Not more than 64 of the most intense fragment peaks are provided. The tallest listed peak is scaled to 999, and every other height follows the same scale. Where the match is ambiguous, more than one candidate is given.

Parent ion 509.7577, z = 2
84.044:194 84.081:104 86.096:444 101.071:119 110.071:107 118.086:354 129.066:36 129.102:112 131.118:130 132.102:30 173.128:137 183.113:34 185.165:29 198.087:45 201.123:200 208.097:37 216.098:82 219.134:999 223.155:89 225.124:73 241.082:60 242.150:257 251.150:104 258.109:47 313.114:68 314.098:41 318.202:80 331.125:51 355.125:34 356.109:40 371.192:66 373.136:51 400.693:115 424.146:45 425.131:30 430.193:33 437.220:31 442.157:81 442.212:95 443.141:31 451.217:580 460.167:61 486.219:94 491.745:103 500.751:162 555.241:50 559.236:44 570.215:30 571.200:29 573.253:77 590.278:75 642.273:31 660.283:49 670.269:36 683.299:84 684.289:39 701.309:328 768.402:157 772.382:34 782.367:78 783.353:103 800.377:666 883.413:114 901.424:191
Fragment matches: 118.09 (y1 +V), 219.13 (y2 +T), 318.20 (y3 +V), 242.15 (b2 +LQ), 371.19 (b3 +E), 486.22 (b4 +D), 573.25 (b5 +S), 701.31 (b6 +Q), 800.38 (b7 +V), 901.42 (b8 +T), 201.12 (y2-H2O), 225.12 (b2-NH3), 555.24 (b5-H2O), 683.30 (b6-H2O), 684.29 (b6-NH3), 782.37 (b7-H2O), 783.35 (b7-NH3), 883.41 (b8-H2O), 772.38 (a7), 500.75 (p-H2O^2+), 198.09 (SQ-H2O internal), 216.10 (SQ internal), 258.11 (QE internal), 313.11 (DSQ-H2O internal), 331.13 (DSQ internal), 355.13 (QED-H2O internal), 373.14 (QED internal), 430.19 (DSQV internal), 460.17 (QEDS internal), 84.04 (E-H2O immonium), 86.10 (L/I immonium), 101.07 (Q immonium)
Best hit: LQEDSQVTV (prob. 0.99)
Mods: none; Theoretical neutral mass: 1017.4979 Da; Precursor mass error: +2.9 ppm; Share of listed intensity explained: 67%; Organism: Homo sapiens

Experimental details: Organism: Homo sapiens. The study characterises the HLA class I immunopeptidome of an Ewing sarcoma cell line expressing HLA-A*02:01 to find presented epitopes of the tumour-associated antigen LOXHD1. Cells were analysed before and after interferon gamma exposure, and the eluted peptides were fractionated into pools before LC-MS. Experimental condition: run type: fraction series; strain: SK-N-MC expressing HLA-A*02:01; material: cells; health: Ewing sarcoma; treatment: interferon gamma; dose: 100 IU/mL; time: 24 h; extract: HLA class I peptides (bb7.2 immunoprecipitation); fraction: 2. Digestion protocol: none (no protease). For these measurements the instrument was Orbitrap Fusion and fragmentation was done by HCD.